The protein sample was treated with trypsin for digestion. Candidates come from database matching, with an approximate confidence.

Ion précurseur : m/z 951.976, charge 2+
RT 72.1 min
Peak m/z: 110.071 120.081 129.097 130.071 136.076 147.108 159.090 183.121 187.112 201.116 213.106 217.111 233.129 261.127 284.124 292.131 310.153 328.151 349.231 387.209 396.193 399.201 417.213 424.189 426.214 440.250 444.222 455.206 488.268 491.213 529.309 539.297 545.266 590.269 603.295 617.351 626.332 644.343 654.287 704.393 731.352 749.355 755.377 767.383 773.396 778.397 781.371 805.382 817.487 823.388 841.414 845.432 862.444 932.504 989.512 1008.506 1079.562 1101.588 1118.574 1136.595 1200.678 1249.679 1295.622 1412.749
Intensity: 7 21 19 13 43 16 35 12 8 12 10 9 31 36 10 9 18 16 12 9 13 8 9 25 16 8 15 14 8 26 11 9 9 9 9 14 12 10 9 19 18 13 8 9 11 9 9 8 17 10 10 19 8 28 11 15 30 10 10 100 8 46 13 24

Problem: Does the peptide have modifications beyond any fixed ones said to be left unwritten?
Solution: Yes: acetylation on the N-terminus.

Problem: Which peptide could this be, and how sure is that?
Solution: [Acetyl]-STPYYLGFDLSTQQLK
Est. probability: 99%

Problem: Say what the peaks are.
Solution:
120.081 → imm F
136.076 → imm Y
328.151 → b3
424.189 → PYY internal
491.213 → b4
704.393 → y6
749.355 → b6-H2O
932.504 → y8
1118.574 → y10-H2O
1136.595 → y10
1249.679 → y11
1412.749 → y12

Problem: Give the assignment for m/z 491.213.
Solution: Peak at m/z 491.213, assigned b4: the first 4 residues (STPY), charge 1+.

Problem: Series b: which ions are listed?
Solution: b3 and b4.